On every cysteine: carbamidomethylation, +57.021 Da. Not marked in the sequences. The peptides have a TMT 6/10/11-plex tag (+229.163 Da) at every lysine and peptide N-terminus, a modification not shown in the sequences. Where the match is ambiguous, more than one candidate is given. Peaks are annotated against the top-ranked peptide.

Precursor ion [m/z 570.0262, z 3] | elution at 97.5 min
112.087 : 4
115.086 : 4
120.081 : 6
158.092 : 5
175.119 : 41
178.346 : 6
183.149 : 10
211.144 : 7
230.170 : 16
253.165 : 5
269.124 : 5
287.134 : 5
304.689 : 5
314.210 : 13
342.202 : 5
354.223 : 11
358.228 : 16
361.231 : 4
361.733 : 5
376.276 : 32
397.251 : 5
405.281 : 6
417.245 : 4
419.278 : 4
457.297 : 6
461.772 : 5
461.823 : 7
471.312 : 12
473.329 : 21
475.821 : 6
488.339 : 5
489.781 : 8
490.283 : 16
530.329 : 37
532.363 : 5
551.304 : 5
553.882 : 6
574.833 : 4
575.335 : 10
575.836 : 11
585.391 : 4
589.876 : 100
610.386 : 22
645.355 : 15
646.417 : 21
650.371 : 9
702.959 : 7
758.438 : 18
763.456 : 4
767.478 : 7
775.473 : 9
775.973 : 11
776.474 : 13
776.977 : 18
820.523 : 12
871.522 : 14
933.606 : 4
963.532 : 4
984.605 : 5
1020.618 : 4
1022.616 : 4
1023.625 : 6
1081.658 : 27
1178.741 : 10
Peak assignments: 175.119 y1, 417.245 y3, 530.329 y4, 645.355 y5, 758.438 y6, 871.522 y7, 984.605 y8, 1081.658 y9, 358.228 b1, 471.312 b2, 314.210 b3^2, 419.278 b5^2, 475.821 b6^2, 532.363 b7^2, 1178.741 b8, 589.876 b8^2, 646.417 b9^2, 702.959 b10^2, 767.478 b11^2, 158.092 y1-NH3, 287.134 y2-NH3, 610.386 b3-NH3, 354.223 b4-NH3^2, 820.523 b5-NH3, 933.606 b6-NH3, 183.149 int PL-CO, 211.144 int PL, 342.202 int LLD, 112.087 imm R-NH3, 230.170 intact tag
ID: QLRPLLLDLLER
Conf.: 60%
Close rivals: QLRPILLDLLER, 40%
I/L variants: identical fragment masses.

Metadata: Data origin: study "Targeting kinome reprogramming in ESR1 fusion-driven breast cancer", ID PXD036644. Species in the dataset: Homo sapiens and Mus musculus. Sample details: material: patient-derived xenograft tumor; clinical group: ER-positive breast cancer; fraction: 04. Enzyme used for proteolysis: trypsin. Recorded with HCD fragmentation (instrument: LTQ Orbitrap).